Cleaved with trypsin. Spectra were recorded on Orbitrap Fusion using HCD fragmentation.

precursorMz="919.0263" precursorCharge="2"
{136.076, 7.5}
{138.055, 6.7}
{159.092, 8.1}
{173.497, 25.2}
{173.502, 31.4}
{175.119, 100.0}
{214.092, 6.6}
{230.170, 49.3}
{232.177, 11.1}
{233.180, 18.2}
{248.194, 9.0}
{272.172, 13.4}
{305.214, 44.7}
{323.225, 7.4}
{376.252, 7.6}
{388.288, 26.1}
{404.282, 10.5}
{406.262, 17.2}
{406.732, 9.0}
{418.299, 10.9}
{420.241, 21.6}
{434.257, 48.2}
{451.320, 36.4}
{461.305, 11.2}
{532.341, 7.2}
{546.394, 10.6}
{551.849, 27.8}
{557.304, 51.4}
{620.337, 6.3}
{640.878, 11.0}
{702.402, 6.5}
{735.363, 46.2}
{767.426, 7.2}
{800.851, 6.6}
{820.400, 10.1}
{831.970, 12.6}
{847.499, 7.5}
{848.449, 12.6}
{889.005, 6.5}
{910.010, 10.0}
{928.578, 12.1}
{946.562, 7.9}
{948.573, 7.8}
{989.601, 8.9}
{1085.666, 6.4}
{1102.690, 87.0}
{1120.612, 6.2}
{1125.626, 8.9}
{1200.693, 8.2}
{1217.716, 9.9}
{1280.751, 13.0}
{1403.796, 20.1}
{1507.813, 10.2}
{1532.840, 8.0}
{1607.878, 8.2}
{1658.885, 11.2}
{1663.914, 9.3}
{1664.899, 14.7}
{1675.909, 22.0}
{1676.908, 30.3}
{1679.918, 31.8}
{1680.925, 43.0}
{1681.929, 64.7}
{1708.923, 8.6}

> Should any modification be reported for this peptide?
Yes, it carries a TMTpro tag on the N-terminus and a TMTpro tag on K5.

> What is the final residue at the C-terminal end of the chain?
R = arginine.

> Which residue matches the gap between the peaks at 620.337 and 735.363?
Observed difference: 115.026. Matching residue: aspartate (D). Residue mass: 115.027.

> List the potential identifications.
[TMTpro]-EWDLK[TMTpro]PVADR
ID confidence: secure, 99%

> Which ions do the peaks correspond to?
y1 at 175.119; y7 at 1102.690; y5 at 557.304; b1 at 434.257; b3 at 735.363; intact tag at 305.214; y7++ at 551.849; y9 at 1403.796; a1 at 406.262; b5 at 1280.751; b9++ at 831.970; b4 at 848.449; b5++ at 640.878; int. LK[TMTpro] at 546.394; y8 at 1217.716; y6 at 989.601; y8-NH3 at 1200.693; immonium W at 159.092; int. WDLK[TMTpro] at 847.499; y9++ at 702.402; y7-NH3 at 1085.666; b2 at 620.337